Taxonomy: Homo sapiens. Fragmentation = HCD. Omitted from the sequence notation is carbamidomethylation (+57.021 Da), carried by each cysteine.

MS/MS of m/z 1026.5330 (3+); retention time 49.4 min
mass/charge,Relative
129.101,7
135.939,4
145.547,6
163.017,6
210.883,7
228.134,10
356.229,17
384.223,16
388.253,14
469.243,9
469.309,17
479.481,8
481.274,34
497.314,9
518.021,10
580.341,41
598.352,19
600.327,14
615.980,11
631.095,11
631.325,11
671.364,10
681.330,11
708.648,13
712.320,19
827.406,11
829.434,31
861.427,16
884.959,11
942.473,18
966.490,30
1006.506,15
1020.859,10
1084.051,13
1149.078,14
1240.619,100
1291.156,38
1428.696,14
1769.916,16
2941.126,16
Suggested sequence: IGGLGVTPSGNIGAN[Deamidated]GVAIFESVHGTAPDIAGK (confidence 90%)
Modified residues: deamidation on N15 | Molecular formula: C135H217N37O45 | Calculated monoisotopic mass: 3076.5829 Da | Precursor mass error: -1.9 ppm | Matched intensity: 60% | Organism: Homo sapiens
Annotated peaks:
y26^2: 1240.62
b7-H2O: 580.34
y27^2: 1291.16
y9: 829.43
y10: 966.49
b7: 598.35
y19^2: 942.47
a6: 469.31
y21^2: 1006.51
y6: 600.33
y4: 388.25
y14: 1428.70
y18^2: 884.96
parent-NH3^3: 1020.86
b3: 228.13
y7: 671.36
b6: 497.31
y1-H2O: 129.10